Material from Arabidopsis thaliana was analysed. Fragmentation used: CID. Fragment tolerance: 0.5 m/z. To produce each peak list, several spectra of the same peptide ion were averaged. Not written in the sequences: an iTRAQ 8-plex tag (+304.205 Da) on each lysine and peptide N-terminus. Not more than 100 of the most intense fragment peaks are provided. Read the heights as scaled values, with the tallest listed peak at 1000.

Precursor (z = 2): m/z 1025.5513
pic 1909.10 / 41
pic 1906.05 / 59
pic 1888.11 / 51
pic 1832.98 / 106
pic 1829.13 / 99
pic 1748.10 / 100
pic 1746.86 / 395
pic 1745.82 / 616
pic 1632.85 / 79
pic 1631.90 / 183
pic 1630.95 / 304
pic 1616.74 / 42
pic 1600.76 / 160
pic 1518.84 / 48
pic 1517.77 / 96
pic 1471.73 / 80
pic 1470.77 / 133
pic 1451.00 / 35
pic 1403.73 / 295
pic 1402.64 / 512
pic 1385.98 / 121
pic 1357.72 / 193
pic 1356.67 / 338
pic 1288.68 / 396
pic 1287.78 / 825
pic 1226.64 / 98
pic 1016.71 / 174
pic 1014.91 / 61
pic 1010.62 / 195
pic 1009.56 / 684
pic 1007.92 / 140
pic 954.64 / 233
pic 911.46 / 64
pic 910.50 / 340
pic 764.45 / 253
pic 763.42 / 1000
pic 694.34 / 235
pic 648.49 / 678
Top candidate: DLDDFVSFINEK
Est. probability: 0.99
Modifications: only the fixed ones
Theoretical neutral mass: 2049.0880 Da
Bond coverage: 9 of 11
Protein match: Protein disulfide-isomerase like 2-1 (PDIL2-1, O22263)
Order not shown by the fragments: F8-I9, E11-K12
Fragment ions: b3 648.49, y3 694.34, b4 763.42, b4+i 764.45, b5 910.50, b5+i 911.46, y5 954.64, b6 1009.56, b6+i 1010.62, p-18(2+) 1016.71, b8-17 1226.64, y8 1287.78, y8+i 1288.68, b9 1356.67, b9+i 1357.72, y9 1402.64, y9+i 1403.73, b10 1470.77, b10+i 1471.73, y10 1517.77, y10+i 1518.84, y11 1630.95, y11+i 1631.90